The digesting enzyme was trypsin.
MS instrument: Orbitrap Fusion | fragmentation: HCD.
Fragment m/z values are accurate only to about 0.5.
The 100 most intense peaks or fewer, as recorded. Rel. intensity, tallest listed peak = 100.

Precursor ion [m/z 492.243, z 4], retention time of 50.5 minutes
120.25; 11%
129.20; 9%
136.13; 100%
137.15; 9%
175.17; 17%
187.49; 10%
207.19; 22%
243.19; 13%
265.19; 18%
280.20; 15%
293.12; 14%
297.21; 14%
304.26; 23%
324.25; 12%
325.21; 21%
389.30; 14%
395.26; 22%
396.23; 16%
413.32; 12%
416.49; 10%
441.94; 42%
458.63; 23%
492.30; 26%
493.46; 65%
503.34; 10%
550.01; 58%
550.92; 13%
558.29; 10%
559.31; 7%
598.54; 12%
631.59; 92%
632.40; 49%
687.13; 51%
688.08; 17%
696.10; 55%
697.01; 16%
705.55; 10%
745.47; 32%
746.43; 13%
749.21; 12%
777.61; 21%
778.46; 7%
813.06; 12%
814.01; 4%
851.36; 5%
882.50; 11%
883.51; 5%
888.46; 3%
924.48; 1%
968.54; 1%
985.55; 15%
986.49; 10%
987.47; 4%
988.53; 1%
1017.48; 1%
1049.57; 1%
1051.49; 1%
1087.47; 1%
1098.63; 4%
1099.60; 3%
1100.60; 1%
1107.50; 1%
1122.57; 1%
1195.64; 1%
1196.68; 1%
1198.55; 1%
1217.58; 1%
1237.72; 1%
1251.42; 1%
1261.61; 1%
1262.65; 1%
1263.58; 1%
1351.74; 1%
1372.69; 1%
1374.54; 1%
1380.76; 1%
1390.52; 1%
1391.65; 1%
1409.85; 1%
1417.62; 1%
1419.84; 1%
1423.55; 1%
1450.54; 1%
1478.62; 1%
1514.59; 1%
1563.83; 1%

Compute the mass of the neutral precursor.
Taking the proton mass 1.00728 off the m/z and then multiplying by 4 gives 1964.943 Da.

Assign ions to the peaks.
y1: 175.17
y4: 503.34
y6: 745.47
y7: 882.50
y7 2+: 441.94
y8: 985.55
y9: 1098.63
y9 2+: 550.01
y10 2+: 631.59
y11 2+: 696.10
y12 2+: 777.61
y13 2+: 813.06
b2: 243.19
b4: 413.32
b4 2+: 207.19
b6: 705.55
b3-H2O: 324.25
b3-NH3: 325.21
b4-H2O: 395.26
b5-H2O: 558.29
b7-NH3: 851.36
immonium Y: 136.13
y6 isotope: 746.43
y7 isotope: 883.51
y8 isotope: 986.49
y9 isotope: 1099.60

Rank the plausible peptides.
QNVAYEYLCHLEEAKR - high

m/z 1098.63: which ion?
At m/z 1098.63 the ion is y9, which denotes the last 9 residues (LCHLEEAKR), charge 1+.

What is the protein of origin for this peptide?
Ras GTPase-activating-like protein IQGAP1 (Iqgap1, Q9JKF1), residues 37 to 52 (other genes whose proteins hold it: 1).

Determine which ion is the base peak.
The ion immonium Y gives the peak at m/z 136.13; it corresponds to the immonium ion of tyrosine.